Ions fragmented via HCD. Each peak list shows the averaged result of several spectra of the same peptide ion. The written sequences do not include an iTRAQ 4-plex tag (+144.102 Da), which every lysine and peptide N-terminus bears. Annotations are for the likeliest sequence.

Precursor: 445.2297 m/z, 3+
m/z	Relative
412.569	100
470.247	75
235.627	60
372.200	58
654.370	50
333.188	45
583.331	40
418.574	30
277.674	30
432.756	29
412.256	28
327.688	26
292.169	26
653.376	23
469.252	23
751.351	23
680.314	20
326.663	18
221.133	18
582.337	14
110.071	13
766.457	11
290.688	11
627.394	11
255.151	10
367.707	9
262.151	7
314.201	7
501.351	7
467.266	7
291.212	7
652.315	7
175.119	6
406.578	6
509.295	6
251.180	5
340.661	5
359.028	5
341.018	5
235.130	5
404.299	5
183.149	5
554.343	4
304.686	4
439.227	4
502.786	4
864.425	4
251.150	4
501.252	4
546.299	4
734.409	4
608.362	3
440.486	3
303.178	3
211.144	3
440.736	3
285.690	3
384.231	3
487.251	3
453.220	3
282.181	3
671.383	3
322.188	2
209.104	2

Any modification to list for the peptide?
Yes, record phosphorylation on S3.

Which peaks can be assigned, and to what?
  175.12 y1 +R
  262.15 y2 +S
  333.19 y3 +A
  470.25 y4 +H
  235.63 y4^2+
  583.33 y5 +I
  292.17 y5^2+
  654.37 y6 +A
  327.69 y6^2+
  384.23 y7^2+ +L
  432.76 y8^2+ +P
  303.18 b2 +SA
  680.31 b5 +S[Phospho]PL
  751.35 b6 +A
  501.25 b8^2+ +IH
  453.22 y4-NH3
  467.27 y9-H3PO4^2+
  502.79 y10-H3PO4^2+
  372.20 b3-H3PO4
  469.25 b4-H3PO4
  582.34 b5-H3PO4
  653.38 b6-H3PO4
  766.46 b7-H3PO4
  652.32 a5
  412.57 prec-H3PO4^3+
  439.23 prec-H2O^3+
  183.15 internal-PL-CO
  209.10 internal-HA
  211.14 internal-PL
  251.15 internal-IH
  282.18 internal-PLA
  322.19 internal-AIH
  110.07 immonium H

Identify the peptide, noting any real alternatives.
SAS[Phospho]PLAIHASR, near certain, 99%

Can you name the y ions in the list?
y1, y2, y3, y4, y5, y6, y7 and y8.

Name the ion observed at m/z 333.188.
The ion observed at m/z 333.188 is y3. It represents the last 3 residues (ASR), charge 1+.

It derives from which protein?
MICAL-like protein 1 (Micall1, Q8BGT6), residues 494 to 504.

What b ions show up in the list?
b2, b5, b6 and b8.